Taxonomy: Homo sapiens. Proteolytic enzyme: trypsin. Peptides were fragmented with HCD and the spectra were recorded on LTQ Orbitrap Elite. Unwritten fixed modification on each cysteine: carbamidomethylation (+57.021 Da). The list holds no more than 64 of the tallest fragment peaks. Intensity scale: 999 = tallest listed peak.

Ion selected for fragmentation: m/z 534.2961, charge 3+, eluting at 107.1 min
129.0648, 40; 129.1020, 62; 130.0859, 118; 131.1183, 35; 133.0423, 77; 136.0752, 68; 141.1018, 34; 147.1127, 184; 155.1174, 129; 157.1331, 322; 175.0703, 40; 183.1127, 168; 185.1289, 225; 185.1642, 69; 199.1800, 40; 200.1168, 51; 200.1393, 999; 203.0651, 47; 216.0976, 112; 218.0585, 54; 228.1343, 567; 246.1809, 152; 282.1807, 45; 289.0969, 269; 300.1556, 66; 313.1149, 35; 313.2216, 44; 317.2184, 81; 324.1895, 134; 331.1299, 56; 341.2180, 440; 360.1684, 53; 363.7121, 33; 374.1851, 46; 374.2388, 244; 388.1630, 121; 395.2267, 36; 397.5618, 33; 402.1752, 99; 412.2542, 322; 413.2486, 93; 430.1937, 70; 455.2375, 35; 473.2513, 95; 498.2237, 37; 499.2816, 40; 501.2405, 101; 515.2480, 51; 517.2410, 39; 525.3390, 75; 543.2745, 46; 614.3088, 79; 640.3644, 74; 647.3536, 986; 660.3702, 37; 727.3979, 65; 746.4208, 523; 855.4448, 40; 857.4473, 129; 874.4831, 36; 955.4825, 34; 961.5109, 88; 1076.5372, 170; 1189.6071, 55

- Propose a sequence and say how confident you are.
  NLIAIDSQVLCGAVK, 99%

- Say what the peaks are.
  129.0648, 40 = internal GA; 129.1020, 62 = y1-H2O; 130.0859, 118 = y1-NH3; 131.1183, 35 = n/a; 133.0423, 77 = C(cam) immonium; 136.0752, 68 = n/a; 141.1018, 34 = n/a; 147.1127, 184 = y1; 155.1174, 129 = n/a; 157.1331, 322 = internal IA-CO; 175.0703, 40 = internal DS-CO; 183.1127, 168 = n/a; 185.1289, 225 = internal IA; 185.1642, 69 = n/a; 199.1800, 40 = n/a; 200.1168, 51 = n/a; 200.1393, 999 = a2; 203.0651, 47 = internal DS; 216.0976, 112 = internal SQ; 218.0585, 54 = internal CG; 228.1343, 567 = b2; 246.1809, 152 = y2; 282.1807, 45 = n/a; 289.0969, 269 = internal CGA; 300.1556, 66 = internal AID; 313.1149, 35 = n/a; 313.2216, 44 = a3; 317.2184, 81 = y3; 324.1895, 134 = b3-NH3; 331.1299, 56 = n/a; 341.2180, 440 = b3; 360.1684, 53 = n/a; 363.7121, 33 = n/a; 374.1851, 46 = n/a; 374.2388, 244 = y4; 388.1630, 121 = internal CGAV; 395.2267, 36 = b4-NH3; 397.5618, 33 = n/a; 402.1752, 99 = n/a; 412.2542, 322 = b4; 413.2486, 93 = n/a; 430.1937, 70 = internal DSQV; 455.2375, 35 = n/a; 473.2513, 95 = n/a; 498.2237, 37 = n/a; 499.2816, 40 = n/a; 501.2405, 101 = n/a; 515.2480, 51 = n/a; 517.2410, 39 = y5-NH3; 525.3390, 75 = b5; 543.2745, 46 = n/a; 614.3088, 79 = n/a; 640.3644, 74 = b6; 647.3536, 986 = y6; 660.3702, 37 = n/a; 727.3979, 65 = b7; 746.4208, 523 = y7; 855.4448, 40 = n/a; 857.4473, 129 = y8-NH3; 874.4831, 36 = y8; 955.4825, 34 = n/a; 961.5109, 88 = y9; 1076.5372, 170 = y10; 1189.6071, 55 = n/a

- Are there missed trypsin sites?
  Missed cleavages: none.

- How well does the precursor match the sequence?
  The calculated m/z is 534.2958, so the error is +0.7 ppm.